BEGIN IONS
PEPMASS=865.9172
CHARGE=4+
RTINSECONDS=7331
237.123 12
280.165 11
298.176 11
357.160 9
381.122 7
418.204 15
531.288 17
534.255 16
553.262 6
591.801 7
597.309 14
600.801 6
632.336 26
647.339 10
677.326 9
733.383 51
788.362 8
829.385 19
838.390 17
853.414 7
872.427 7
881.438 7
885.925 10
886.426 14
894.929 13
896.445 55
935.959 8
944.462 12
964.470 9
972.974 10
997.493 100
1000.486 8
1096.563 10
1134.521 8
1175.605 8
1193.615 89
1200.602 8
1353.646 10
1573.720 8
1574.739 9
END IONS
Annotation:
m/z 418.20: y(3)
m/z 531.29: y(4)
m/z 632.34: y(5)
m/z 733.38: y(6)
m/z 896.45: y(7)
m/z 997.49: y(8)
m/z 1096.56: y(9)
m/z 1193.62: y(10)
m/z 597.31: y(10)(2+)
m/z 1353.65: y(11)
m/z 677.33: y(11)(2+)
m/z 1573.72: y(13)
m/z 853.41: b(7)
m/z 1000.49: b(8)
m/z 1200.60: b(10)
m/z 600.80: b(10)(2+)
m/z 1574.74: b(13)
m/z 838.39: b(14)(2+)
m/z 894.93: b(15)(2+)
m/z 944.46: b(16)(2+)
m/z 972.97: b(17)(2+)
m/z 1134.52: b(19)(2+)
m/z 1175.61: y(10)-H2O
m/z 591.80: b(10)-H2O(2+)
m/z 829.39: b(14)-H2O(2+)
m/z 885.93: b(15)-H2O(2+)
m/z 886.43: b(15)-NH3(2+)
m/z 935.96: b(16)-NH3(2+)
m/z 964.47: b(17)-NH3(2+)
m/z 280.17: internal PVT-H2O
m/z 298.18: internal PVT
m/z 357.16: internal C(+57.02)PV
m/z 381.12: internal GYC(+57.02)
Peptide call: TKH(+57.02)ENSVFTVMENTLVGYC(+57.02)PVTYTTLNER
Conf.: 0.30
Other candidates: TK(+57.02)HENSVFTVMENTLVGYC(+57.02)PVTYTTLNER, probability 0.20; (+57.02)-TKHENSVFTVMENTLVGYC(+57.02)PVTYTTLNER, probability 0.15; TKHE(+57.02)NSVFTVMENTLVGYC(+57.02)PVTYTTLNER, probability 0.05
Measured neutral mass: 3459.640 Da

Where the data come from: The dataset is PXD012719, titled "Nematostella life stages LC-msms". Derived from Nematostella vectensis. Proteins were cut into peptides with trypsin. MS instrument: Q Exactive | fragmentation: HCD.